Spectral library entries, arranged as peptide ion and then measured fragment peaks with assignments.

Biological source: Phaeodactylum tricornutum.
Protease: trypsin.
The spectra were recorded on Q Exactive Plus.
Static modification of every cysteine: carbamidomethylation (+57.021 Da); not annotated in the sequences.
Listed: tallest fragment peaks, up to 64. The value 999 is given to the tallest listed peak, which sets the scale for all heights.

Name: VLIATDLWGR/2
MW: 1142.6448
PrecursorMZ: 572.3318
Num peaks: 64
84.045 110
84.081 187
86.097 999 Imm-L/I
87.056 28
101.071 42
102.055 99
110.071 73
112.087 29 Imm-R-NH3
120.081 530
127.086 47
129.102 945
136.075 120
143.118 40
147.112 37
155.081 67
157.133 124
158.092 33 y1-NH3+
159.091 55 Imm-W
175.118 239 y1+
183.112 74
183.149 124
185.128 80
185.164 267 a2+
199.180 56
200.139 548
201.123 47
211.143 76
213.159 246 b2+
215.138 37
228.134 350
232.140 32 y2+
243.132 50
246.155 30
268.164 34
314.170 49
322.187 54
341.218 36
354.740 34
359.239 35
368.226 42
385.254 121
401.199 31 int IATD
418.218 29 y3+
445.210 29
472.322 50
498.338 123
510.216 70
519.301 29
531.302 95 y4+
583.270 60
603.361 65
611.419 48
626.391 32
646.327 35 y5+
674.399 189
696.354 69
708.476 56
747.374 113 y6+
765.494 60
803.441 213
818.413 199 y7+
916.526 447
931.496 187 y8+
987.560 180
Confidence: 0.99